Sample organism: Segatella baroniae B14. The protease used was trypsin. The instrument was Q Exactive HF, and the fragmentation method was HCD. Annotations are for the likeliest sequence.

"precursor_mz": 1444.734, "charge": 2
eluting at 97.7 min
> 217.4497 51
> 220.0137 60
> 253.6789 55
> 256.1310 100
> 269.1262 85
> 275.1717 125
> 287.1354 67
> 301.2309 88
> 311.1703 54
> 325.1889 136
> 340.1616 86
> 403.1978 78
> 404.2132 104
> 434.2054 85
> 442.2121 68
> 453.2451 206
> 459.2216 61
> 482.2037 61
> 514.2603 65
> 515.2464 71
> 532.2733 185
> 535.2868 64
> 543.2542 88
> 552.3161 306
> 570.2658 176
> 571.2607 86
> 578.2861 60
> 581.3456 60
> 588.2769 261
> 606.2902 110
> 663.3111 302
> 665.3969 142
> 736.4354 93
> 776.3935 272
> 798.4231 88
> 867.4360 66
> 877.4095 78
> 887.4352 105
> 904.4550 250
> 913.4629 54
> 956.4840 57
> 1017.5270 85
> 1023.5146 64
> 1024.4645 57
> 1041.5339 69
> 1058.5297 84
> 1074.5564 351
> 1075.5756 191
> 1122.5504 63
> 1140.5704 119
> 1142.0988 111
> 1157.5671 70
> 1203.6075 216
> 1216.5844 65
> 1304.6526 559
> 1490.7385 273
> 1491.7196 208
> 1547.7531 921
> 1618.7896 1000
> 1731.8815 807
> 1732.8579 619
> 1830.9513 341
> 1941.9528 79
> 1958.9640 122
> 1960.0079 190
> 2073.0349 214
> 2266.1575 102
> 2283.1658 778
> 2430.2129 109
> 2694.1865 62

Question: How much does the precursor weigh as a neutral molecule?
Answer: Taking the proton mass 1.00728 off the m/z and then multiplying by 2 gives 2887.453 Da.

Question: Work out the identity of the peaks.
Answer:
| m/z | ion |
|---|---|
| 275.1717 | y3 |
| 404.2132 | y4 |
| 532.2733 | y5 |
| 663.3111 | y6 |
| 776.3935 | y7 |
| 904.4550 | y8 |
| 1017.5270 | y9 |
| 1074.5564 | y10 |
| 1203.6075 | y11 |
| 1304.6526 | y12 |
| 1490.7385 | y13 |
| 1547.7531 | y14 |
| 1618.7896 | y15 |
| 1731.8815 | y16 |
| 1830.9513 | y17 |
| 1958.9640 | y18 |
| 2073.0349 | y19 |
| 2283.1658 | y21 |
| 1142.0988 | y21²⁺ |
| 2430.2129 | y22 |
| 287.1354 | b3 |
| 459.2216 | b5 |
| 606.2902 | b6 |
| 1058.5297 | b10 |
| 514.2603 | y5-H2O |
| 515.2464 | y5-NH3 |
| 887.4352 | y8-NH3 |
| 1941.9528 | y18-NH3 |
| 2266.1575 | y21-NH3 |
| 269.1262 | b3-H2O |
| 340.1616 | b4-H2O |
| 588.2769 | b6-H2O |
| 798.4231 | b8-H2O |
| 1140.5704 | b11-NH3 |
| 325.1889 | PLN internal |
| 453.2451 | PLNQ internal |
| 552.3161 | PLNQV internal |
| 665.3969 | PLNQVI internal |

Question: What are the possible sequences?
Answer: GQTATFPLNQVIAGWTEGLQLMQEGAK
Confidence: 99%